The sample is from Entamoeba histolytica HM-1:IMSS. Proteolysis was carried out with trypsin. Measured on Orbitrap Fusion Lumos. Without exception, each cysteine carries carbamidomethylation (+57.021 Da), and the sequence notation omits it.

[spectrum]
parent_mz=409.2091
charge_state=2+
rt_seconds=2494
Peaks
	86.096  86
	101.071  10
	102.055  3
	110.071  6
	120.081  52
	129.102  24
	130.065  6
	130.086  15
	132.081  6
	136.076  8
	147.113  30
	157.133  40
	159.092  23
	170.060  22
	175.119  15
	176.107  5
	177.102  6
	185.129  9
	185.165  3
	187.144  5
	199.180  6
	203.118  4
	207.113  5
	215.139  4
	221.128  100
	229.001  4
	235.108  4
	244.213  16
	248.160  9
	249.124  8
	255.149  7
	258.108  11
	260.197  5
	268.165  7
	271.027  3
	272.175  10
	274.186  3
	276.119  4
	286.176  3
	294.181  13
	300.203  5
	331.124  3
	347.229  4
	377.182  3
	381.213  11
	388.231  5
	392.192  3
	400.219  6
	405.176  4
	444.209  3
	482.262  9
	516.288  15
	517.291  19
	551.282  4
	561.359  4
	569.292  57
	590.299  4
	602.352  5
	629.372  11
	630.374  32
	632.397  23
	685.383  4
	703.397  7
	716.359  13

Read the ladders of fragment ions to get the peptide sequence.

Taking the precursor at m/z 409.2091 with its charge of 2+, we get a neutral mass of 816.404 Da.

For the y series, read from the C-terminus and start from water plus a proton (19.018):
y1 147.113: +128.095 = K
y2 294.181: +147.068 = F
y3 381.213: +87.032 = S
y4 482.262: +101.049 = T
y5 569.292: +87.030 = S
y6 716.359: +147.067 = F
From the last y ion to the whole peptide (MH+): 101.05 = T

Result: TFSTSFK, 816.402 Da (calculated).

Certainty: 0.99
Assignments: 147.113 = y1, 294.181 = y2, 381.213 = y3, 482.262 = y4, 569.292 = y5, 716.359 = y6, 249.124 = b2, 129.102 = y1-18, 130.086 = y1-17, 551.282 = y5-18, 221.128 = a2, 258.108 = internal STS-18, 276.119 = internal STS, 120.081 = immonium F